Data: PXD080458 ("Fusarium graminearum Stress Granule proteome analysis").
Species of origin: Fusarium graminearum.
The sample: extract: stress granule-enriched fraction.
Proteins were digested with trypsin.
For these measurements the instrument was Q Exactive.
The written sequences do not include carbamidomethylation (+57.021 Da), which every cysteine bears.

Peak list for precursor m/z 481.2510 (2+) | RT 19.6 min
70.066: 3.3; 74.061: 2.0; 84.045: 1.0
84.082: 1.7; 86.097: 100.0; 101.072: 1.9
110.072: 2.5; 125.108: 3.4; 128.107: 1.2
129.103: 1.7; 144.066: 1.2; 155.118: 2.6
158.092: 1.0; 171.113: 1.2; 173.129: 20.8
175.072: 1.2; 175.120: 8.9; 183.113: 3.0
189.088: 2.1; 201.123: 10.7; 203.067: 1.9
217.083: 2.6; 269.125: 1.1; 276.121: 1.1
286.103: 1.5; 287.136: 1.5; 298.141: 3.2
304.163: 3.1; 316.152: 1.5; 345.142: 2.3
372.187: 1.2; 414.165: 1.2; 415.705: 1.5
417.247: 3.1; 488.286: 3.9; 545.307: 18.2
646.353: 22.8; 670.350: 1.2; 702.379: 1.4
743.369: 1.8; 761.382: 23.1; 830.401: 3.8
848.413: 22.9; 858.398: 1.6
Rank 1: LSDTGAIER
Reliability: almost certain
Precursor error: -0.2 ppm | Share of listed intensity explained: 90% | Bond coverage: 8 of 8 | Species: Gibberella zeae | Precursor neutral mass: 960.487 Da
Fragment assignments:
175.12,y1
304.16,y2
417.25,y3
488.29,y4
545.31,y5
646.35,y6
761.38,y7
848.41,y8
201.12,b2
316.15,b3
158.09,y1-NH3
287.14,y2-NH3
743.37,y7-H2O
372.19,y7-H2O^2
830.40,y8-H2O
415.71,y8-H2O^2
183.11,b2-H2O
298.14,b3-H2O
173.13,a2
175.07,int SD-CO
189.09,int DT-CO
203.07,int SD
217.08,int DT
345.14,int DTGA
74.06,immonium T
84.05,immonium E-H2O
86.10,immonium L/I